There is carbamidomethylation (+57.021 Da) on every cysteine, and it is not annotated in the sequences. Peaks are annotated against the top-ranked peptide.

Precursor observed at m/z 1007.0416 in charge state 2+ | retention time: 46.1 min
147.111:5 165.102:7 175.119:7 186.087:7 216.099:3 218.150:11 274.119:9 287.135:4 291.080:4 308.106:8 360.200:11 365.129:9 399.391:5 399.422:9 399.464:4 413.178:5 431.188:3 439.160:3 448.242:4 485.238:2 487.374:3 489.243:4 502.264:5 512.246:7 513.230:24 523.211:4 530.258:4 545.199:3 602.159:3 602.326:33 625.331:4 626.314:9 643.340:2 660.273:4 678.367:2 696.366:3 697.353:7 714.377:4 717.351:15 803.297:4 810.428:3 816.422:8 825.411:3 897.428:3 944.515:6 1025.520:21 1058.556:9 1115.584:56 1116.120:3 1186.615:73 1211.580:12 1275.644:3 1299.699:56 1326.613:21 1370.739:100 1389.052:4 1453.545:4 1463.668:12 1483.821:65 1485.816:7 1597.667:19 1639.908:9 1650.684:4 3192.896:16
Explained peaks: 175.119: y1 +R, 360.200: y3 +GQ, 489.243: y4 +E, 602.326: y5 +L, 717.351: y6 +D, 816.422: y7 +V, 944.515: y8 +K, 1058.556: y9 +N, 1115.584: y10 +G, 1186.615: y11 +A, 1299.699: y12 +L, 1370.739: y13 +A, 1483.821: y14 +I, 1639.908: y16 +GV, 186.087: b2 +AN, 287.135: b3 +T, 431.188: b5 +SG, 530.258: b6 +V, 643.340: b7 +I, 714.377: b8 +A, 413.178: b5-H2O, 512.246: b6-H2O, 513.230: b6-NH3, 625.331: b7-H2O, 626.314: b7-NH3, 696.366: b8-H2O, 697.353: b8-NH3, 810.428: b9-NH3, 502.264: a6, 216.099: int. NT
Peptide: ANTSGVIALAGNKVDLEGQR (confidence 0.99)
Error: +1.8 ppm
Explained intensity: 70%
Bonds covered: 17 of 19
Order taken from the database: A1-N2, G18-Q19

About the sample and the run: The sample was obtained from Schistosoma mansoni. The sample: material: esophageal fragment; time: adult, 45 days after mouse infection. Protein digestion was performed with trypsin.